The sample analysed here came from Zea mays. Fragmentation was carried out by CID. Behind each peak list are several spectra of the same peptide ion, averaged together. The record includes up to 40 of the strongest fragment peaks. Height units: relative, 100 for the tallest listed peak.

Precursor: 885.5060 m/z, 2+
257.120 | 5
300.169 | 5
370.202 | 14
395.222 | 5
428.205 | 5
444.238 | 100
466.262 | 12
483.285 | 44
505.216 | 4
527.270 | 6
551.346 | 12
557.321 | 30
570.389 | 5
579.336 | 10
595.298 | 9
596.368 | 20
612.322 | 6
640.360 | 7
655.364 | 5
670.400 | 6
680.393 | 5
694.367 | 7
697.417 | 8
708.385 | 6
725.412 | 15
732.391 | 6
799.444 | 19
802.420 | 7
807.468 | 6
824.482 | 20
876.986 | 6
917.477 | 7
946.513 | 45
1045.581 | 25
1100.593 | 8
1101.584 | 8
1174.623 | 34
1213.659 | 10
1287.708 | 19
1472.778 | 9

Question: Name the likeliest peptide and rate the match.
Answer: AIINAIEVFEIIPAEK [0.99]

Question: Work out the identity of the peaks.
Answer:
m/z 444.238: y4
m/z 557.321: y5
m/z 670.400: y6
m/z 799.444: y7
m/z 946.513: y8
m/z 1045.581: y9
m/z 1174.623: y10
m/z 1287.708: y11
m/z 1472.778: y13
m/z 483.285: b5
m/z 596.368: b6
m/z 725.412: b7
m/z 824.482: b8
m/z 1100.593: b10
m/z 1213.659: b11
m/z 395.222: b4-NH3
m/z 466.262: b5-NH3
m/z 579.336: b6-NH3
m/z 708.385: b7-NH3
m/z 697.417: a7
m/z 876.986: parent-NH3 2+
m/z 428.205: internal NAIE
m/z 505.216: internal EVFE
m/z 1101.584: b10 isotope

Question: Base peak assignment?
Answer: It is y4 at m/z 444.238: the last 4 residues (PAEK), charge 1+.

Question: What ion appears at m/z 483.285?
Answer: The m/z 483.285 peak is b5, meaning the first 5 residues (AIINA), charge 1+.